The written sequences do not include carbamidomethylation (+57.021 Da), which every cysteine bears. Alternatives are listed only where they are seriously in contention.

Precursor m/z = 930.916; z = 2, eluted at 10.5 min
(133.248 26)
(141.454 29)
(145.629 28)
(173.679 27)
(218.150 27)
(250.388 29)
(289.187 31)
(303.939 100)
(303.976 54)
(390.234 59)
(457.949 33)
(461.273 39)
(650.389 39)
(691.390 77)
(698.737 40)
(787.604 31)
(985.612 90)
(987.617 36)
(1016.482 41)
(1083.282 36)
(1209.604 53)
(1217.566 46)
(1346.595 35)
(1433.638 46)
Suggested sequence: ASGPDSENSETSTHATAAK
Certainty: 90%
Modified residues: none
Cleavages seen: 8 of 18
Source protein: Protein phosphatase 1 regulatory subunit 12B (Ppp1r12b, Q8BG95)
Protein positions: 749-767
Protein's organism: Mus musculus
Identified fragments:
m/z 218.150: y(2)
m/z 289.187: y(3)
m/z 390.234: y(4)
m/z 461.273: y(5)
m/z 1016.482: y(10)
m/z 1217.566: y(12)
m/z 1346.595: y(13)
m/z 1433.638: y(14)

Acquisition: Taxonomy: Mus musculus. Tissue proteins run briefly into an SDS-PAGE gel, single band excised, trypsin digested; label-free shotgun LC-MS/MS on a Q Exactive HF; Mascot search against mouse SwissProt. Digestion protease: trypsin. The fragmentation method was HCD, and the measurements were made on Q Exactive HF.